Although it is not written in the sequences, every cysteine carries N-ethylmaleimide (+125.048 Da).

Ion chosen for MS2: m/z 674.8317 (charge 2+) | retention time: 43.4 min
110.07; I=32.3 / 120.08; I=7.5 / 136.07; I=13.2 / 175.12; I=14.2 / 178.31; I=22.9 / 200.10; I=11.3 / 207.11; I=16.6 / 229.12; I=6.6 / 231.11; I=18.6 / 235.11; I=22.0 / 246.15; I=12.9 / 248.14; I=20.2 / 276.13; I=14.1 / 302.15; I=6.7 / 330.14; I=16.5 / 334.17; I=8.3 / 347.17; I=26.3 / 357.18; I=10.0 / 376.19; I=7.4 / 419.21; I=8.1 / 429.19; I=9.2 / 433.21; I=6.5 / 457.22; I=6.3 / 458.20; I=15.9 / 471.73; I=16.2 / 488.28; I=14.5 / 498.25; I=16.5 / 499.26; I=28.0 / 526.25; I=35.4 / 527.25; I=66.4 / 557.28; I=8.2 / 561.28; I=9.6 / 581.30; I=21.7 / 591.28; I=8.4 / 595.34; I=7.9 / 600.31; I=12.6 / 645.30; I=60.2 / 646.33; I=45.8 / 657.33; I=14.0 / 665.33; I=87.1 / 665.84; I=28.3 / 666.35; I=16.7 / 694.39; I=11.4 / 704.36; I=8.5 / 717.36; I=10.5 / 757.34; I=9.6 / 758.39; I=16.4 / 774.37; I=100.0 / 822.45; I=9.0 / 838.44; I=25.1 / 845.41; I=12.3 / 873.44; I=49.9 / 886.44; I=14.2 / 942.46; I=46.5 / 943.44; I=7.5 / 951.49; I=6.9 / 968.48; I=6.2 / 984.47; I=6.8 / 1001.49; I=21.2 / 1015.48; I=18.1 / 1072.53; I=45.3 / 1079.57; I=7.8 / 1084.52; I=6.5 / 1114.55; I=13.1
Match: AYVEQLPEPM(+15.99)R (confidence 0.99)
Precursor mass error: -0.3 ppm; Explained intensity: 20%; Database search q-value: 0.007; Residues whose order the peaks leave open: A1-Y2, P7-E8, P9-M10
Matched peaks:
m/z 645.30: y(5)+
m/z 235.11: b(2)+
m/z 581.30: y(5)-CH4SO+
m/z 1015.48: y(8)+
m/z 207.11: a(2)+
m/z 758.39: y(6)+
m/z 886.44: y(7)+
m/z 175.12: y(1)+
m/z 136.07: immonium Y
m/z 1114.55: y(9)+
m/z 822.45: y(7)-CH4SO+
m/z 704.36: b(6)+
m/z 591.28: b(5)+
m/z 334.17: b(3)+
m/z 419.21: y(3)+
m/z 951.49: y(8)-CH4SO+

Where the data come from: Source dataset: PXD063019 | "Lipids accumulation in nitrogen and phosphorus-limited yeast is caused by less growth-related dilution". Species listed for the study: Yarrowia lipolytica and Rhodotorula toruloides. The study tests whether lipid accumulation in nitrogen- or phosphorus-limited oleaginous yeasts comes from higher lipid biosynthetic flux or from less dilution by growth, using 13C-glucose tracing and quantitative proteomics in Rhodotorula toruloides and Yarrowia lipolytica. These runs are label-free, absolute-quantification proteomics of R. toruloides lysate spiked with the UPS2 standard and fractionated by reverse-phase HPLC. The peptides result from digestion with trypsin. The data were collected using HCD fragmentation.